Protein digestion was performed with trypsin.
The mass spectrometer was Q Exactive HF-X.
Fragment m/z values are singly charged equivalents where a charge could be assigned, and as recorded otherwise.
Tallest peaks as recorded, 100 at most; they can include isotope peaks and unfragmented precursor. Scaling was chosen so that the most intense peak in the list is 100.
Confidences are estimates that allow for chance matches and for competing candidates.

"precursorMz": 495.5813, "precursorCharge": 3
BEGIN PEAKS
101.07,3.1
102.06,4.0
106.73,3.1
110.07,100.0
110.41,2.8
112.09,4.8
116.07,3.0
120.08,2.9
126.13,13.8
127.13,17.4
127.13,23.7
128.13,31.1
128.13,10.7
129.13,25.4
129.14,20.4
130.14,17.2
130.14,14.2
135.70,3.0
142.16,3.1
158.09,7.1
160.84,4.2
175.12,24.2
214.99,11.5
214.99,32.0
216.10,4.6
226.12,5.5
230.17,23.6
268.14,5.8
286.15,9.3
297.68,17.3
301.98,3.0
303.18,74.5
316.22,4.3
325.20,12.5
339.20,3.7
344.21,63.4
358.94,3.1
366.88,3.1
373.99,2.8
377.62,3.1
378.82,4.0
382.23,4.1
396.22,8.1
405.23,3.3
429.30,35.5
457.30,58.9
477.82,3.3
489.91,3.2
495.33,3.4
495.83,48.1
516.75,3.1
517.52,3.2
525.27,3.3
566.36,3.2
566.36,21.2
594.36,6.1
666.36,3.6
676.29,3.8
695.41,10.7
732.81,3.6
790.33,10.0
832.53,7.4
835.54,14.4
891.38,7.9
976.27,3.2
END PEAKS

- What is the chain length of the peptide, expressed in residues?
  10 residues.

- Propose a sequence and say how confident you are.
  [TMT6plex]-NIHTNEEDQR
Confidence in the match: very strong, 99%

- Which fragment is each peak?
  175.12 = y1; 303.18 = y2; 676.29 = y5; 790.33 = y6; 891.38 = y7; 344.21 = b1; 457.30 = b2; 594.36 = b3; 297.68 = b3²⁺; 695.41 = b4; 405.23 = b5²⁺; 158.09 = y1-NH3; 286.15 = y2-NH3; 339.20 = b4-H2O²⁺; 396.22 = b5-H2O²⁺; 525.27 = b7-H2O²⁺; 316.22 = a1; 429.30 = a2; 566.36 = a3; 489.91 = prec-NH3³⁺; 216.10 = TN internal; 101.07 = immonium Q; 102.06 = immonium E; 110.07 = immonium H; 112.09 = immonium R-NH3; 230.17 = intact tag; 126.13 = reporter; 127.13 = reporter; 127.13 = reporter; 128.13 = reporter; 128.13 = reporter; 129.13 = reporter; 129.14 = reporter; 130.14 = reporter; 130.14 = reporter

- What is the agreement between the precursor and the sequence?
  The error is +0.2 ppm, given a calculated m/z of 495.5812.